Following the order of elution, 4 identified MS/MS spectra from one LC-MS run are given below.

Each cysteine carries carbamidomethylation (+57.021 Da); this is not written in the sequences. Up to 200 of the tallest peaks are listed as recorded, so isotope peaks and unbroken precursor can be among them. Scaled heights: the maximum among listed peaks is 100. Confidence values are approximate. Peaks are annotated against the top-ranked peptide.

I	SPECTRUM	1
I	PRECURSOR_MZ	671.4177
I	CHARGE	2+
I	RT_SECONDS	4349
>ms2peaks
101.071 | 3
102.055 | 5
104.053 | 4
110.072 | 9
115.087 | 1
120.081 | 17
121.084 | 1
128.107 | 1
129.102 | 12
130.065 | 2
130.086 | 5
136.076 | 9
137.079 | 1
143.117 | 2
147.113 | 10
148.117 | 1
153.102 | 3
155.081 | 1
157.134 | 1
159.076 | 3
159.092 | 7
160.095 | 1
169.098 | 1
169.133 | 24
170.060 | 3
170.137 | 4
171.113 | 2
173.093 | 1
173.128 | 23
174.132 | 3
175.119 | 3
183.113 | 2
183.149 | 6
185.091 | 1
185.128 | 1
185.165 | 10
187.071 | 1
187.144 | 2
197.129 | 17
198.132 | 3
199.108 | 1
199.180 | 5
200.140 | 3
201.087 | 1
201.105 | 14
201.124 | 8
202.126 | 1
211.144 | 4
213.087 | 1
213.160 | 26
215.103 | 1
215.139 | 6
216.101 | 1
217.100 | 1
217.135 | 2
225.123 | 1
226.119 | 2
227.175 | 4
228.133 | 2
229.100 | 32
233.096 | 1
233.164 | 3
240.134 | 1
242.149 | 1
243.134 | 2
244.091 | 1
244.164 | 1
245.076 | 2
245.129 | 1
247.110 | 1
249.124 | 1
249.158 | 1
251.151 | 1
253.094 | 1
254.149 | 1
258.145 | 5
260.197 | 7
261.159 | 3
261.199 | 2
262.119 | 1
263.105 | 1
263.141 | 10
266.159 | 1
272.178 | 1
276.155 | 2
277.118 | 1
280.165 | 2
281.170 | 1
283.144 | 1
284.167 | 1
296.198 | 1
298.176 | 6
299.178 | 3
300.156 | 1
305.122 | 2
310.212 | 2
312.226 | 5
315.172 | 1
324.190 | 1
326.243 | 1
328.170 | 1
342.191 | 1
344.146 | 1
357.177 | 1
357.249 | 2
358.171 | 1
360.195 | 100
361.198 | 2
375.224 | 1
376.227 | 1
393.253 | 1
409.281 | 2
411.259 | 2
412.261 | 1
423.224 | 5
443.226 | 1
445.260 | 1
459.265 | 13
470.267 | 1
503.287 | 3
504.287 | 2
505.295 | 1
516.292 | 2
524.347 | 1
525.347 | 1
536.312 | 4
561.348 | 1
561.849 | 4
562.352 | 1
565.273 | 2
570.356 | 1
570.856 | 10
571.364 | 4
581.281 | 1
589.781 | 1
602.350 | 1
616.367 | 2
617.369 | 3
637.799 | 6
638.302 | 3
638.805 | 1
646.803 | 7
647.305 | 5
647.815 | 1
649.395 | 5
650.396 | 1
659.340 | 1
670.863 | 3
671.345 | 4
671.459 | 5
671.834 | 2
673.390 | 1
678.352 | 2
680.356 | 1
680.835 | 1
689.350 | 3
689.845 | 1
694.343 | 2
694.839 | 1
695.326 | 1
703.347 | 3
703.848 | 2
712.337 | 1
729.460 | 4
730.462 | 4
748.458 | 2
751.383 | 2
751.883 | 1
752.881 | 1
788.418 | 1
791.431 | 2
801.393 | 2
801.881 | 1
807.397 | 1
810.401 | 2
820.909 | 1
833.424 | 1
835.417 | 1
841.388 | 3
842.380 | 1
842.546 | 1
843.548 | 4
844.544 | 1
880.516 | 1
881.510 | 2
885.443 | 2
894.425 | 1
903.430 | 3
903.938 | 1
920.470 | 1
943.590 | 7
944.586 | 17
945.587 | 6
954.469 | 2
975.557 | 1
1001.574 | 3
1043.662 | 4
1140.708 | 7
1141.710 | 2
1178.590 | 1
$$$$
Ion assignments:
  147.113 y1 +K
  260.197 y2 +I
  375.224 y3 +D
  503.287 y4 +Q
  616.367 y5 +L
  729.460 y6 +L
  842.546 y7 +L
  943.590 y8 +T
  570.356 y10^2 +PV
  201.124 b2 +SI
  298.176 b3 +P
  129.102 y1-18
  130.086 y1-17
  561.348 y10-18^2
  561.849 y10-17^2
  183.113 b2-18
  280.165 b3-18
  173.128 a2
  101.071 imm(Q)
  148.117 y1 isotope
  174.132 a2 isotope
  202.126 b2 isotope
  261.199 y2 isotope
  281.170 b3-18 isotope
  504.287 y4 isotope
  562.352 y10-17^2 isotope
  570.856 y10^2 isotope
  617.369 y5 isotope
  730.462 y6 isotope
  843.548 y7 isotope
  844.544 y7 2nd isotope
  944.586 y8 isotope
  945.587 y8 2nd isotope
Top hit: SIPVTLLLQDIK selected as M+2, 90%
Formula: C62H110N14O18
Cleavages seen: 10 of 11
Protein: 116 kDa U5 small nuclear ribonucleoprotein component (PSYICH_LOCUS14224, A0A9P0DBP5)
Order not fixed by the main ion series: S1-I2

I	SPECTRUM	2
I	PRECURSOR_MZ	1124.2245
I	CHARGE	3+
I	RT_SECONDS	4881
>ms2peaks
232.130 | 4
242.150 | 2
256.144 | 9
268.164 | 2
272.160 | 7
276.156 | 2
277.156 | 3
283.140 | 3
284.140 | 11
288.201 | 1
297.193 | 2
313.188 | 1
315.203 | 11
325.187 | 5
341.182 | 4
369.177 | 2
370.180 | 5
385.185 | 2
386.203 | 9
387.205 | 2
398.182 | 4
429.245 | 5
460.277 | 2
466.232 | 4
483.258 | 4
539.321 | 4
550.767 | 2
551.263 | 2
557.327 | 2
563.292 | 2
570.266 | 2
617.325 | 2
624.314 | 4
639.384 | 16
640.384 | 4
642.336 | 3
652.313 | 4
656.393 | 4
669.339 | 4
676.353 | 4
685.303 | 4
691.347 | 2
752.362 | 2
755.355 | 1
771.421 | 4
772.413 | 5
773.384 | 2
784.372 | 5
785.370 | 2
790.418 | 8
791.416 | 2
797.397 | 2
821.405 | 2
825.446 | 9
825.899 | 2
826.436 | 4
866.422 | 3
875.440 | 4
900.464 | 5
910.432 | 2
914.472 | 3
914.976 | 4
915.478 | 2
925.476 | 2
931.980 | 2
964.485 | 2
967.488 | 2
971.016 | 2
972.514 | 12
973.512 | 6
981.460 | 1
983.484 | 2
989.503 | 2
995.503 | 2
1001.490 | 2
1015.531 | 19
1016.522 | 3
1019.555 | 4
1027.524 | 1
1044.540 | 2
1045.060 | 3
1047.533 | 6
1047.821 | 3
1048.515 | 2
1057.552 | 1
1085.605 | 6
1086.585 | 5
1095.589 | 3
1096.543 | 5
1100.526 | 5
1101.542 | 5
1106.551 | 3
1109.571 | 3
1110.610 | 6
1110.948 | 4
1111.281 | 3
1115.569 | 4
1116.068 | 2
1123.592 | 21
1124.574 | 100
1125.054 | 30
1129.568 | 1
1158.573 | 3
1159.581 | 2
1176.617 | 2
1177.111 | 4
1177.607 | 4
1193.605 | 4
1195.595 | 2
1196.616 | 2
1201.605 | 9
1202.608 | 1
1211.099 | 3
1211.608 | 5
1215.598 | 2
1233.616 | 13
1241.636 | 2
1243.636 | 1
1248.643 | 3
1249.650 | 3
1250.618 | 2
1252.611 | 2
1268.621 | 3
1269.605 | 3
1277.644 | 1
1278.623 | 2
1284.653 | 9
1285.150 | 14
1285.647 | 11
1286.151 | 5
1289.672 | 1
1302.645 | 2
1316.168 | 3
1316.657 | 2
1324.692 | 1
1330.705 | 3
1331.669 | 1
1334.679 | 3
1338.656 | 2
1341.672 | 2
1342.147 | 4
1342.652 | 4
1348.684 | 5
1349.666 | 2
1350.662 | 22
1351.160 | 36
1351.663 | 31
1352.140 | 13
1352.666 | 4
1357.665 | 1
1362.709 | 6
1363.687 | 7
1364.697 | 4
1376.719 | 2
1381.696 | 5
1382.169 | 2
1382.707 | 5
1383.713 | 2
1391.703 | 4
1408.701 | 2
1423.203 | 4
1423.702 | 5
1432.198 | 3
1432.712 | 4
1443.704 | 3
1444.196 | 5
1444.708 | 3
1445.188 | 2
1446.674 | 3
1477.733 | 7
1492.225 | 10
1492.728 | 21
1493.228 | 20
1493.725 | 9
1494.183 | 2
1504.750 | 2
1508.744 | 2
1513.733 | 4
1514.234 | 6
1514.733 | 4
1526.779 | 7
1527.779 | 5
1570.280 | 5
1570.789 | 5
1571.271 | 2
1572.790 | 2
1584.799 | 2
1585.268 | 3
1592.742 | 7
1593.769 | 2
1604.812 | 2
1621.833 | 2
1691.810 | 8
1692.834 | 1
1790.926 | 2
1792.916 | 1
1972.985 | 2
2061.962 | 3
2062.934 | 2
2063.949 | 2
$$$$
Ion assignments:
  315.203 y3 +PAK
  429.245 y4 +N
  639.384 y6 +PL
  825.446 y8 +GE
  972.514 y9 +F
  1085.605 y10 +L
  1362.709 y12 +NY
  964.485 y17^2
  1158.573 y21^2
  1350.662 y24^2 +PTW
  1443.704 y25^2 +W
  1492.225 y26^2 +P
  272.160 b3 +TVA
  386.203 b4 +N
  483.258 b5 +P
  669.339 b6 +W
  297.193 y3-18
  1341.672 y24-18^2
  1342.147 y24-17^2
  369.177 b4-17
  466.232 b5-17
  652.313 b6-17
  283.140 int. ANP
  325.187 int. PLN
  385.185 int. WPT
  398.182 int. NPW
  387.205 b4 isotope
  640.384 y6 isotope
  973.512 y9 isotope
  1342.652 y24-17^2 isotope
  1351.160 y24^2 isotope
  1351.663 y24^2 2nd isotope
  1444.196 y25^2 isotope
  1444.708 y25^2 2nd isotope
  1492.728 y26^2 isotope
  1493.228 y26^2 2nd isotope
  1493.725 y26^2 3rd isotope
Top hit: TVANPWPTWTGVMHADEINYLFGEPLNPAK selected as M+2, 90%
Formula: C156H226N38O44S
Cleavages seen: 13 of 29
Protein: Acetylcholinesterase (PSYICH_LOCUS1364, A0A9P0CF69)
Order not fixed by the main ion series: T1-A3, P7-W9, T10-M13, H14-I18, N19-Y20, G23-E24, P25-L26, P28-K30

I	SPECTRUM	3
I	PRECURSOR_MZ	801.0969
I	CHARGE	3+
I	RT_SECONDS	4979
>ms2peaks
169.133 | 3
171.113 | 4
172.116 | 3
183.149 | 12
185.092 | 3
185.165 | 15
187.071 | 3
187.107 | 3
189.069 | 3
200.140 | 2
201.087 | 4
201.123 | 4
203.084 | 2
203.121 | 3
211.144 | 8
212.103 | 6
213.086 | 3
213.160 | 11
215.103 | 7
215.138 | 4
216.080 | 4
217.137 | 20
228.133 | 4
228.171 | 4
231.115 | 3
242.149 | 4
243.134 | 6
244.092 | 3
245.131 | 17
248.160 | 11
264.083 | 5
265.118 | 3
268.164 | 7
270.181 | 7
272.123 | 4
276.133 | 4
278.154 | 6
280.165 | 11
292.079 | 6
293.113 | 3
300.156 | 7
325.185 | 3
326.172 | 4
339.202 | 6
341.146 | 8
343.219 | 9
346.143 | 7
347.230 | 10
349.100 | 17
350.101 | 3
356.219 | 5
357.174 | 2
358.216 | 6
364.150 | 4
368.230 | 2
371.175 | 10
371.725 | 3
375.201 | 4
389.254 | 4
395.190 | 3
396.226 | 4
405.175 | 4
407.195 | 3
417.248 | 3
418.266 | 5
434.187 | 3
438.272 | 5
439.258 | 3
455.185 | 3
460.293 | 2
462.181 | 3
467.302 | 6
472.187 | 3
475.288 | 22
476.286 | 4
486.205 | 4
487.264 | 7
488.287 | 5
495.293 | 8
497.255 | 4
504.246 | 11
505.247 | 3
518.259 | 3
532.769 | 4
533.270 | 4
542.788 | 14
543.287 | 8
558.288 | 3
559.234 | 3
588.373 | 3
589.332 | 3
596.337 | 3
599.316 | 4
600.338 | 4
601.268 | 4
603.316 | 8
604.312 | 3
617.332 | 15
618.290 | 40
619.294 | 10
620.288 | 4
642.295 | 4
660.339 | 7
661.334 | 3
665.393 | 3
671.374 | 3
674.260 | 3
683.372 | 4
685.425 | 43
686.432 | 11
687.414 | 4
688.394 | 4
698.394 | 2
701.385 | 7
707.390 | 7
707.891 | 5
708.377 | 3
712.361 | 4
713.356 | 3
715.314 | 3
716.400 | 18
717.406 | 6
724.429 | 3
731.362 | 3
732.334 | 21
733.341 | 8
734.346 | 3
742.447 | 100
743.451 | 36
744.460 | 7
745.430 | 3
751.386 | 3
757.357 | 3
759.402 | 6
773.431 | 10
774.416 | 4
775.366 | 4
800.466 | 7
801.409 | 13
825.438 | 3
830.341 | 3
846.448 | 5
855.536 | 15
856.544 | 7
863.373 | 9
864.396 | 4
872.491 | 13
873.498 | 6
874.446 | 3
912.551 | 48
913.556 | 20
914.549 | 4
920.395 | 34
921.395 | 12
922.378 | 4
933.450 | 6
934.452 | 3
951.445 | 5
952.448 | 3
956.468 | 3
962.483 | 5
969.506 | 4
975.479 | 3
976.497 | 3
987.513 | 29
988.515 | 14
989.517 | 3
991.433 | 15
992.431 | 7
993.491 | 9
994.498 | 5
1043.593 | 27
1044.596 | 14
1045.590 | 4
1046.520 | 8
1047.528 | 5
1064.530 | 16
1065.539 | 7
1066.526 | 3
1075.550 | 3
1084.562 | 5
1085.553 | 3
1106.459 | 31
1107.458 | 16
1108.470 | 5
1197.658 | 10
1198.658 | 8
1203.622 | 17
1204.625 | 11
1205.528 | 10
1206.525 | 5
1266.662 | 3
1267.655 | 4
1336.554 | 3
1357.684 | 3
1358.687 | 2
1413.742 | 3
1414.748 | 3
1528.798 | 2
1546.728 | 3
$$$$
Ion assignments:
  248.160 y2 +TK
  347.230 y3 +V
  418.266 y4 +A
  475.288 y5 +G
  588.373 y6 +I
  685.425 y7 +P
  343.219 y7^2
  742.447 y8 +G
  371.725 y8^2
  855.536 y9 +I
  912.551 y10 +G
  1043.593 y11 +M
  1203.622 y12 +C
  1413.742 y14 +PL
  707.390 y14^2
  1528.798 y15 +D
  213.160 b2 +IV
  270.181 b3 +G
  417.248 b4 +F
  488.287 b5 +A
  617.332 b6 +E
  716.400 b7 +V
  773.431 b8 +G
  872.491 b9 +V
  987.513 b10 +D
  1084.562 b11 +P
  1197.658 b12 +L
  1357.684 b13 +C
  201.123 y4-17^2
  724.429 y8-18
  599.316 b6-18
  698.394 b7-18
  969.506 b10-18
  185.165 a2
  389.254 a4
  460.293 a5
  589.332 a6
  745.430 a8
  171.113 int. GI
  183.149 int. PL-28
  185.092 int. DP-28
  187.107 int. VD-28
  189.069 int. MG
  201.087 int. AE
  211.144 int. PL
  213.086 int. DP
  215.103 int. VD
  228.133 int. GIG
  242.149 int. IGA
  264.083 int. CM-28
  268.164 int. IGP
  272.123 int. GVD
  276.133 int. GFA
  292.079 int. CM
  300.156 int. AEV
  325.185 int. GIGP
  326.172 int. DPL
  339.202 int. PIGA
  349.100 int. CMG
  371.175 int. PLC
  375.201 int. VGFA
  405.175 int. GFAE
  438.272 int. PIGAV
  462.181 int. LCMG
  486.205 int. DPLC
  559.234 int. PLCMG
  350.101 int. CMG isotope
  686.432 y7 isotope
  707.891 y14^2 isotope
  717.406 b7 isotope
  743.451 y8 isotope
  744.460 y8 2nd isotope
  856.544 y9 isotope
  873.498 b9 isotope
  913.556 y10 isotope
  988.515 b10 isotope
  989.517 b10 2nd isotope
  1044.596 y11 isotope
  1198.658 b12 isotope
  1204.625 y12 isotope
  1358.687 b13 isotope
  1414.748 y14 isotope
Top hit: IVGFAEVGVDPLCMGIGPIGAVTK selected as M+1, 99%
Formula: C108H178N26O31S2
Cleavages seen: 21 of 23
Protein: Acetyl-CoA acetyltransferase (PSYICH_LOCUS11984, A0A9P0D4J6)
Order not fixed by the main ion series: I1-V2, T23-K24

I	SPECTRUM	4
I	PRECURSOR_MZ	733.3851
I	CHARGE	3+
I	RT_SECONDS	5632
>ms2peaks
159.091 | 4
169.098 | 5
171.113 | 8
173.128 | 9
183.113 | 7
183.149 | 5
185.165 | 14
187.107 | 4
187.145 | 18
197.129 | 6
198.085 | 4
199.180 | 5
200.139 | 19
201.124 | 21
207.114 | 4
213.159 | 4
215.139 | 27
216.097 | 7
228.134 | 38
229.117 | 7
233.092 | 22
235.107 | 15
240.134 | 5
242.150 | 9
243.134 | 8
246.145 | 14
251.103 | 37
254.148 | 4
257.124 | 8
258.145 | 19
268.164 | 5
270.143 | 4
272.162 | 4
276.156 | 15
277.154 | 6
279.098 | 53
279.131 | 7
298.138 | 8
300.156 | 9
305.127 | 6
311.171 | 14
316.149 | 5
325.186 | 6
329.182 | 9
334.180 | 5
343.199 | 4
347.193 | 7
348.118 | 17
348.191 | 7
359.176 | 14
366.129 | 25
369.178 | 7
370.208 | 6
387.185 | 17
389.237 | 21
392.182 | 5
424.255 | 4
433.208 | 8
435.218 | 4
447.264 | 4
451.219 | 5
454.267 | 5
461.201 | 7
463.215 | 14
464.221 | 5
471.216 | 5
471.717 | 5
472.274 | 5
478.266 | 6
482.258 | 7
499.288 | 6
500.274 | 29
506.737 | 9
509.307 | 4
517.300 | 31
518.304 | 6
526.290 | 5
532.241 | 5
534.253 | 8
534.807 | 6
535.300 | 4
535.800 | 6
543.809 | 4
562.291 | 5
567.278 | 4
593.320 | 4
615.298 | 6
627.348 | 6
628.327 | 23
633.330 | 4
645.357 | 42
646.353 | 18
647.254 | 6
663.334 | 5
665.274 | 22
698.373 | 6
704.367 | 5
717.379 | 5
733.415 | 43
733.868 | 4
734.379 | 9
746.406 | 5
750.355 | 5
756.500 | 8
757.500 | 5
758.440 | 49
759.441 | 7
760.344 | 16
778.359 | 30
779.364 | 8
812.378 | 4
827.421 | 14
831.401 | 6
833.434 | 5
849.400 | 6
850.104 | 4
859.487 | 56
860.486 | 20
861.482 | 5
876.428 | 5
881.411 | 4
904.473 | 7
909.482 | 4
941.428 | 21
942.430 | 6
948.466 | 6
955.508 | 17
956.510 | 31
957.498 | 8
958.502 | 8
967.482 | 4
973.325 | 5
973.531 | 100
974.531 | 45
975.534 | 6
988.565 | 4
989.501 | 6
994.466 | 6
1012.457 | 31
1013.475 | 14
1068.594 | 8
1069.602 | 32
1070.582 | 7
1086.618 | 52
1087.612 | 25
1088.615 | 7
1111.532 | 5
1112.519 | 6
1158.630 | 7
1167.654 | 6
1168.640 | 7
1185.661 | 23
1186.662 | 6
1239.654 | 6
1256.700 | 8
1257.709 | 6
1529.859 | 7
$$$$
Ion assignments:
  276.156 y2 +EK
  389.237 y3 +L
  517.300 y4 +Q
  645.357 y5 +Q
  758.440 y6 +L
  859.487 y7 +T
  973.531 y8 +N
  1086.618 y9 +I
  543.809 y9^2
  1185.661 y10 +V
  1256.700 y11 +A
  279.098 b2 +YD
  366.129 b3 +S
  665.274 b6 +LAD
  778.359 b7 +L
  941.428 b8 +Y
  1012.457 b9 +A
  1111.532 b10 +V
  258.145 y2-18
  499.288 y4-18
  500.274 y4-17
  627.348 y5-18
  628.327 y5-17
  955.508 y8-18
  956.510 y8-17
  478.266 y8-18^2
  1068.594 y9-18
  1069.602 y9-17
  534.807 y9-18^2
  535.300 y9-17^2
  1167.654 y10-18
  1168.640 y10-17
  348.118 b3-18
  461.201 b4-18
  532.241 b5-18
  647.254 b6-18
  760.344 b7-18
  994.466 b9-18
  251.103 a2
  171.113 int. AV
  173.128 int. SL-28
  183.113 int. SL-18
  185.165 int. VI-28
  187.145 int. TL-28
  197.129 int. TL-18
  198.085 int. NT-18
  200.139 int. IN-28
  201.124 int. SL
  207.114 int. YA-28
  213.159 int. VI
  215.139 int. TL
  216.097 int. NT
  228.134 int. IN
  229.117 int. DL
  235.107 int. YA
  242.150 int. LQ
  243.134 int. LE
  254.148 int. SLA-18
  257.124 int. QQ
  272.162 int. SLA
  277.154 int. LY
  298.138 int. DSL-18
  300.156 int. LAD
  311.171 int. INT-18
  316.149 int. DSL
  325.186 int. TLQ-18
  329.182 int. INT
  343.199 int. TLQ
  348.191 int. LYA
  370.208 int. LQQ
  387.185 int. DSLA
  392.182 int. DLY
  463.215 int. ADLY
  464.221 int. ADLY isotope
  518.304 y4 isotope
  535.800 y9-17^2 isotope
  759.441 y6 isotope
  779.364 b7 isotope
  860.486 y7 isotope
  861.482 y7 2nd isotope
  942.430 b8 isotope
  974.531 y8 isotope
  975.534 y8 2nd isotope
  1087.612 y9 isotope
  1088.615 y9 2nd isotope
  1186.662 y10 isotope
  1257.709 y11 isotope
Top hit: YDSLADLYAVINTLQQLEK selected as M+1, 99%
Formula: C99H157N23O33
Cleavages seen: 14 of 18
Protein: Vacuolar protein sorting-associated protein 28 homolog (PSYICH_LOCUS11564, A0A9P0GJD0)
Order not fixed by the main ion series: Y1-D2, L4-D6, E18-K19

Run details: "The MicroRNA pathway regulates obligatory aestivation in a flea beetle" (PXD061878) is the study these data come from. This sample is of Psylliodes chrysocephalus origin. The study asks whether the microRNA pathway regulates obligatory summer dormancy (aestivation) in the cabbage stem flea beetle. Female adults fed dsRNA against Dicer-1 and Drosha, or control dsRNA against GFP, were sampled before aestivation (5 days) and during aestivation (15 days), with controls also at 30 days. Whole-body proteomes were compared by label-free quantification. Whole bodies of four females pooled, urea/thiourea extraction, chloroform/methanol precipitation, trypsin digestion in RapiGest, C18 StageTip cleanup; nano-LC reversed phase on Q Exactive HF, data-dependent top-10 HCD, label-free quantification in MaxQuant. Sample details: material: whole body, adult females (pool of 4). Protease: trypsin. Fragmented by HCD.